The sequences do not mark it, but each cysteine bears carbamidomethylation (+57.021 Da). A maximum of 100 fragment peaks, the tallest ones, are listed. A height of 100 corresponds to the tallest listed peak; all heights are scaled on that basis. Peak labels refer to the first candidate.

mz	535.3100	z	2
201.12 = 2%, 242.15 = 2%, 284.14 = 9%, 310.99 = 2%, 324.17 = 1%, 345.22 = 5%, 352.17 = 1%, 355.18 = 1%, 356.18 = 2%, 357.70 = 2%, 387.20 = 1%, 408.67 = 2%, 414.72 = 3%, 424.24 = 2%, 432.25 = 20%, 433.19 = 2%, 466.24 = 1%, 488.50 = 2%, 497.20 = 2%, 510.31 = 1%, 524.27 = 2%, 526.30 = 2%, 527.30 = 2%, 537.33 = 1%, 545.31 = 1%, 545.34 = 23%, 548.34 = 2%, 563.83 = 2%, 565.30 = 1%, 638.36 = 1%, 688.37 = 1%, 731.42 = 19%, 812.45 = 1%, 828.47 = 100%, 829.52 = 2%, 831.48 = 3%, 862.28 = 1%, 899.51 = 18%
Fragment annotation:
- 345.22: y(3) +VAR
- 432.25: y(4) +S
- 545.34: y(5) +L
- 731.42: y(6) +W
- 828.47: y(7) +P
- 899.51: y(8) +A
- 242.15: b(3) +GLA
- 638.36: b(6) +PWL
- 357.70: y(6)-NH3 2+
- 526.30: precursor-H2O 2+
- 284.14: PW internal
- 355.18: APW internal
- 387.20: WLS internal
Leading candidate: GLAPWLSVAR (secure)
Modified residues: none
Mass error: -2.4 ppm
Matched intensity: 83%
Cleavages seen: 6 of 9
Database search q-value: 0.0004
Precursor neutral mass: 1068.605 Da
Specificity: one end was not made by the enzyme
Stretches of unproven order: G1-L2, V8-R10

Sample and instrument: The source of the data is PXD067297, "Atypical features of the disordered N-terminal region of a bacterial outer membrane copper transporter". The sample is from Caulobacter vibrioides NA1000. Sample details: strain: NA1000; medium: PYE. Peptides were generated by digestion with trypsin. The instrument used was timsTOF Pro.